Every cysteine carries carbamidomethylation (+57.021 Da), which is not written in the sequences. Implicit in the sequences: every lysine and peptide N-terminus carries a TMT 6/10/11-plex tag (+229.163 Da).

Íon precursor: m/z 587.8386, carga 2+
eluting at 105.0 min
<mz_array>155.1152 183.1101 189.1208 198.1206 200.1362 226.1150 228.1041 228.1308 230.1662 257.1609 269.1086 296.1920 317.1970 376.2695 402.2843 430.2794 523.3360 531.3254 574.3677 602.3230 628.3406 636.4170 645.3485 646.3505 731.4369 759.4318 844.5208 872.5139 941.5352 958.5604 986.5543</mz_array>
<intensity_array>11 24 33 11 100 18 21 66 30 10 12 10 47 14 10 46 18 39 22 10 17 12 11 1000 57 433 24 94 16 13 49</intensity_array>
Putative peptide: SITDIINIG - 99%
PTMs: only the fixed ones
Elemental formula: C49[13C]4H92N11[15N]O17
Monoisotopic mass: 1173.6808 Da
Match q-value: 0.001
Observed mass: 1173.663 Da
Cleavage: one end was not made by the enzyme
Peaks accounted for:
ion	m/z
y2	189.1208
b1	317.1970
b2	430.2794
b3	531.3254
b4	646.3505
b5	759.4318
b6	872.5139
b7	986.5543
b4-H2O	628.3406
a2	402.2843
a5	731.4369
a6	844.5208
a7	958.5604
int. IN-CO	200.1362
int. IN	228.1308
cleaved tag	230.1662

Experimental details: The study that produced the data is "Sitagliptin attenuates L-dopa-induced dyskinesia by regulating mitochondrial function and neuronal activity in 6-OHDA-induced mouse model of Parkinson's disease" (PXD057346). The origin of the sample is Mus musculus. Sample conditions: run type: fraction series; material: striatum; mixed conditions: vehicle + L-dopa and sitagliptin + L-dopa; fraction: fraction 09. Proteolysis: trypsin. How were the spectra acquired? On Orbitrap Exploris 240, using HCD.